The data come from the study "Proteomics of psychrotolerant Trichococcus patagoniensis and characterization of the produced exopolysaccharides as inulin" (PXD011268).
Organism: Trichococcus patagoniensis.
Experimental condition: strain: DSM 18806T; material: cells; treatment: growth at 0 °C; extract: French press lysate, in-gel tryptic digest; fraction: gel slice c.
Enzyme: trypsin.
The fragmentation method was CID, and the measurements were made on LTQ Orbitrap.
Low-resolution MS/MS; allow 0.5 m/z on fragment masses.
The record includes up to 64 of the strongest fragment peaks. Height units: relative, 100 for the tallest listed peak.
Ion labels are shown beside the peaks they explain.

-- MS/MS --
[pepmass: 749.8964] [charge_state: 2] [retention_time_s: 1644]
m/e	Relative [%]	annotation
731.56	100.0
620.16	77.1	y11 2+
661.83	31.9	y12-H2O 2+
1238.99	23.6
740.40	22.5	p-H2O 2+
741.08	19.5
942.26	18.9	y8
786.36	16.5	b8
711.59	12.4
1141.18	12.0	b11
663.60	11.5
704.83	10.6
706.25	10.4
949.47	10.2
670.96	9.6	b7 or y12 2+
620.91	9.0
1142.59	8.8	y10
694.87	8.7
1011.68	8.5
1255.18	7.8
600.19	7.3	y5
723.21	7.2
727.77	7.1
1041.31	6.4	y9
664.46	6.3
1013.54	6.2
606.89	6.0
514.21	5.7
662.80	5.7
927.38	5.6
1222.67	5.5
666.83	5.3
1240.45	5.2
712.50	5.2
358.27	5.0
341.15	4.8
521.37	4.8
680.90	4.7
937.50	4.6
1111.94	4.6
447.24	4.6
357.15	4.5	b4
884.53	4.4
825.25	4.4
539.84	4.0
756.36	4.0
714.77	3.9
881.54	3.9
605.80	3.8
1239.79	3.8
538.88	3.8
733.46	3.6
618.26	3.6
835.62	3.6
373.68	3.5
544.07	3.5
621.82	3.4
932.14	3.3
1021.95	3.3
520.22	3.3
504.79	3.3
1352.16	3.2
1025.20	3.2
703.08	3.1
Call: GTTPTVNDIIENPK 99%
PTMs: none
Precursor mass error: +7.2 ppm
Intensity explained: 34%
Backbone bonds with an ion: 7 of 13
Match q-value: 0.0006